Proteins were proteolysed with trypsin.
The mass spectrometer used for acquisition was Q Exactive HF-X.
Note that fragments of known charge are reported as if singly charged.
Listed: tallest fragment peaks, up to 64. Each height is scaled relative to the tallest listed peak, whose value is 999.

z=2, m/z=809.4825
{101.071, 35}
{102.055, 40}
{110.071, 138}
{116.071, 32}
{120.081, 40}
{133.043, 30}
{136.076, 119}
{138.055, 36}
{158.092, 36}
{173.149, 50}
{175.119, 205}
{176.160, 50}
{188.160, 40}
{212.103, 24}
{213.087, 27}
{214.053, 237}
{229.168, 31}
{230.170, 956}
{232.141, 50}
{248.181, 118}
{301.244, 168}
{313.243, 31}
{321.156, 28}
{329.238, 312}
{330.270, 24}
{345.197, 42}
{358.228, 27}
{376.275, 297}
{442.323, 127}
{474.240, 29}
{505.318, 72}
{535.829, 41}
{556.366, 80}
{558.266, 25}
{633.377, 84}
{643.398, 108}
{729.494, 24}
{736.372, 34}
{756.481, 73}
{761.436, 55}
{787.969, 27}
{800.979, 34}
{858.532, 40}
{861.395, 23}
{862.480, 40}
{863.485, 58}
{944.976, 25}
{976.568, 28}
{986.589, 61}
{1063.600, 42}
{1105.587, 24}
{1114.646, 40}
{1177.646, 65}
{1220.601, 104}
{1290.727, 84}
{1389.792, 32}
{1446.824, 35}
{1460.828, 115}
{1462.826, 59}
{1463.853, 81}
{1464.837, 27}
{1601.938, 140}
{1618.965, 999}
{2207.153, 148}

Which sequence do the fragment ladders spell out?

Precursor: m/z 809.4825; charge: 2+; neutral mass: 1616.950 Da.

y ladder (C-terminus first), start = water + proton (19.018):
y1 376.275: +357.257 = K(+229.16)
y2 505.318: +129.043 = E
y3 633.377: +128.059 = Q
y4 761.436: +128.059 = Q
y5 862.480: +101.044 = T
From the last y ion to the whole peptide (MH+): 755.48 = a gap (residues unknown)

The b series goes from the N-terminus, and its starting value is a proton (1.007):
b1 329.238: +328.231 = V with the terminal +229.16
b2 442.323: +113.085 = L/I
b3 556.366: +114.043 = N
b4 643.398: +87.032 = S
b5 756.481: +113.083 = L/I

Match = (+229.16)-VLNSLTQQEK(+229.16), mass (calc.) = 1616.950 Da. The mass differences alone cannot distinguish L from I.

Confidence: 0.99
Fragment ions: 230.170 tag ion, 329.238 b(1), 376.275 y(1), 301.244 a(1), 442.323 b(2), 643.398 b(4), 633.377 y(3), 556.366 b(3), 756.481 b(5), 505.318 y(2), 761.436 y(4), 102.055 Imm-E, 862.480 y(5), 101.071 Imm-Q